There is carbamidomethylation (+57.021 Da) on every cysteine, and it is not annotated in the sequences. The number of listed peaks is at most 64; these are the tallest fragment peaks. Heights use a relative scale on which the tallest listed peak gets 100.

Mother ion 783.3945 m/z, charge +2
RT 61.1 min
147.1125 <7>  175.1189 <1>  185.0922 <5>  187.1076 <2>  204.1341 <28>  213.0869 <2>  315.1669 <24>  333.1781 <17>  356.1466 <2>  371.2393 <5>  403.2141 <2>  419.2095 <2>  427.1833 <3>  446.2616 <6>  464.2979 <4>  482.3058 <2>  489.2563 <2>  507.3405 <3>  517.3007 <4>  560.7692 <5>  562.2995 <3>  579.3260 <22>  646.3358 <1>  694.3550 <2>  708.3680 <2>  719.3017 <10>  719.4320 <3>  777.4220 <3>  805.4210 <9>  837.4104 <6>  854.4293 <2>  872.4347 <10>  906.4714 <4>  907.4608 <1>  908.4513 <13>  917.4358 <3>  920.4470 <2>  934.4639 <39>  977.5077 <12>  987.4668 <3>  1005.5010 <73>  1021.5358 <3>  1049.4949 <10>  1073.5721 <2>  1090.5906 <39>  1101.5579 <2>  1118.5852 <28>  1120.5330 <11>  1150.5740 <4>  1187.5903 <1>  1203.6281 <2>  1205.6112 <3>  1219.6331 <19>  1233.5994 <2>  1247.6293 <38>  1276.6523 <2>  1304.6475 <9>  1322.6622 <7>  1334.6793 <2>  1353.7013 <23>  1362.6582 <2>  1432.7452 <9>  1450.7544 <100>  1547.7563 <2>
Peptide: DPPIRDPEEAIEGK
How sure: near certain, 99%
PTMs: none; Elemental formula: C67H108N18O25; Monoisotopic mass: 1564.7733 Da; Precursor mass error: +0.7 ppm; Share of listed intensity explained: 47%; Cleavages seen: 10 of 13; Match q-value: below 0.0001; Observed mass: 1564.774 Da
Interpreted peaks: 147.1125 = y1, 204.1341 = y2, 333.1781 = y3, 446.2616 = y4, 517.3007 = y5, 646.3358 = y6, 872.4347 = y8, 987.4668 = y9, 1353.7013 = y12, 1450.7544 = y13, 213.0869 = b2, 579.3260 = b5, 694.3550 = b6, 920.4470 = b8, 1049.4949 = b9, 1120.5330 = b10, 560.7692 = b10^2, 1233.5994 = b11, 1362.6582 = b12, 187.1076 = y2-NH3, 315.1669 = y3-H2O, 854.4293 = y8-H2O, 1432.7452 = y13-H2O, 562.2995 = b5-NH3, 185.0922 = a2, 1205.6112 = a11, 356.1466 = PEE internal, 427.1833 = PEEA internal, 464.2979 = PPIR internal, 708.3680 = PIRDPE internal

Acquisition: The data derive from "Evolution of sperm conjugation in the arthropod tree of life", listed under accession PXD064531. Proteolysis was carried out with trypsin. Acquired on Orbitrap Fusion Lumos.